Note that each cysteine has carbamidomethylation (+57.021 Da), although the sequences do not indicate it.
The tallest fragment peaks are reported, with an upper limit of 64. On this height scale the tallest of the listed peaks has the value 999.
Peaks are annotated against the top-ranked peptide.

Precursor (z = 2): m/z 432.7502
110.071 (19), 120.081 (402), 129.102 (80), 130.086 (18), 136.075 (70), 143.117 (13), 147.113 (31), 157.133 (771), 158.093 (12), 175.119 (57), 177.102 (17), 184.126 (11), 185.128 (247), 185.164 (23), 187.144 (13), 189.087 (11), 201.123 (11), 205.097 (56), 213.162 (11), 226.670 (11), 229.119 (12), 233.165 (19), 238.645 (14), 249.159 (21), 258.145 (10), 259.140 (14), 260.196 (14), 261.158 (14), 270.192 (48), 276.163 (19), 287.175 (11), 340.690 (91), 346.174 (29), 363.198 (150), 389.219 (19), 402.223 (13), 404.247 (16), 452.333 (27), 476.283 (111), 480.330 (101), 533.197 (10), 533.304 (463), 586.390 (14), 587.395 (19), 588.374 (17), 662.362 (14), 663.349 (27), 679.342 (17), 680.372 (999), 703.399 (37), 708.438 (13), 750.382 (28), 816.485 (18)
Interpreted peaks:
175.119  y1
276.163  y2
363.198  y3
476.283  y4
238.645  y4++
533.304  y5
680.372  y6
340.690  y6++
185.128  b2
389.219  b4
158.093  y1-NH3
259.140  y2-NH3
346.174  y3-NH3
662.362  y6-H2O
663.349  y6-NH3
157.133  a2
177.102  internal-FG-CO
189.087  internal-ST
201.123  internal-IS
205.097  internal-FG
233.165  internal-IF-CO
258.145  internal-GIS
261.158  internal-IF
120.081  immonium F
Possible identities:
1. AIFGISTR - 99%
Molecular formula: C39H65N11O11
Calculated monoisotopic mass: 863.4865 Da
Intensity explained: 83%
Bonds covered: 6 of 7
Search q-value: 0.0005
Measured neutral mass: 863.486 Da
Residues the ladder does not order: A1-I2
Apparently also in the isolation window: RLPILDAIKEK, 3+, precursor 432.61. Ions: y1 147.113, b2 270.192, y3 404.247, b4 480.330, y5 588.374, y6 703.399, b6 708.438, y7 816.485

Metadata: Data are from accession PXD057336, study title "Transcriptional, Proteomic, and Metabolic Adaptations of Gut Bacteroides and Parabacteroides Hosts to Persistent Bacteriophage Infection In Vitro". Proteins were digested with trypsin. Mass spectrometer Orbitrap Exploris 480, fragmentation HCD.